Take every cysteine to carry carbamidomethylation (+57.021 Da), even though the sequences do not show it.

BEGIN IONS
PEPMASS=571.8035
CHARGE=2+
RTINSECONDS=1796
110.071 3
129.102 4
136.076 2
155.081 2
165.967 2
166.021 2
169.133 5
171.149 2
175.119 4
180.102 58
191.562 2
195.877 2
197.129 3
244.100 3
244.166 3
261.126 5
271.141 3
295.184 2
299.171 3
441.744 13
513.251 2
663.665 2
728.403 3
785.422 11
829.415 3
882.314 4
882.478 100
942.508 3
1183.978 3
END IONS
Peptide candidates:
- LM(ox)PGGVNSPVR, strong
Modifications: oxidation on M2 | Elemental formula: C48H83N15O15S | Error: +0.9 ppm | Share of listed intensity explained: 56% | Cleavages seen: 4 of 10 | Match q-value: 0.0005 | Source protein: Glutamate-1-semialdehyde 2,1-aminomutase (hemL, A0AAP3YBV1) | Position in protein: 17-27 | Residues the ladder does not order: L1-M2, G5-V10
Peak labels:
y1+	175.119
y7+	728.403
y8+	785.422
y9+	882.478
y9++	441.744
b2+	261.126
b2-CH4SO+	197.129
internal PG	155.081
internal GVN	271.141

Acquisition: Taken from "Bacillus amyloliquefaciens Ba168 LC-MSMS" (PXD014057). Sample origin: Bacillus amyloliquefaciens. The sample: strain: Ba168 (CGMCC 6462); material: culture supernatant proteins; medium: inorganic nitrogen medium (glucose, ammonium sulfate); time: 72 h; extract: ammonium sulfate precipitate, tryptic digest. Peptides were produced with trypsin as the protease. Acquisition instrument: Q Exactive.